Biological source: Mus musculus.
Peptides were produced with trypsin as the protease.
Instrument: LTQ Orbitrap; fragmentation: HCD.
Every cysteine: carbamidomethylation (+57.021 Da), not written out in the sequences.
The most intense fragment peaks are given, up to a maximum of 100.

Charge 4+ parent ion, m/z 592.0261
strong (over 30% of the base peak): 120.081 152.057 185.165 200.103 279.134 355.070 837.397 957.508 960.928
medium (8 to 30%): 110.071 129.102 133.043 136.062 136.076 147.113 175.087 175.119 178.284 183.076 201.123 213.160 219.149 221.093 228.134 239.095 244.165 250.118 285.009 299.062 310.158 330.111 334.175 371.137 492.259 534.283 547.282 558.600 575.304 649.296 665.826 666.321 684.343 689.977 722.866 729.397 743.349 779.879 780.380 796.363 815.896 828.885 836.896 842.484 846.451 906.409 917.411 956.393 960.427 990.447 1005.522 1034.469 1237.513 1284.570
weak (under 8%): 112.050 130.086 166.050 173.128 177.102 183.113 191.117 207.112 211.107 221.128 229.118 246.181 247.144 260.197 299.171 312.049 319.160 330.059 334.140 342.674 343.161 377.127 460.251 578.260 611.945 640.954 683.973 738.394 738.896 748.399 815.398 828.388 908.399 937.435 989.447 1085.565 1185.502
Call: AQVFSCPACRFELDHSSPTR
Match probability: 90%
Other contenders: none close
Mods: only the fixed ones
Chemical formula: C100H153N31O32S2
Calculated mass: 2364.0739 Da
Precursor mass error: +0.6 ppm
Bonds covered: 8 of 19
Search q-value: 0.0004
Order not shown by the fragments: A1-Q2, S5-C6, P7-D14, S17-T19
Fragment ions:
ion	m/z
imm(H)	110.071
imm(F)	120.081
imm(C(cam))	133.043
y1	175.119
b2-NH3	183.076
b2	200.103
b3	299.171
y6++	342.674
y4	460.251
y5	547.282
y6	684.343
y14-NH3++	828.388
y14-NH3++ isotope	828.885
y14++	836.896
y15-NH3++	908.399
y16++	960.427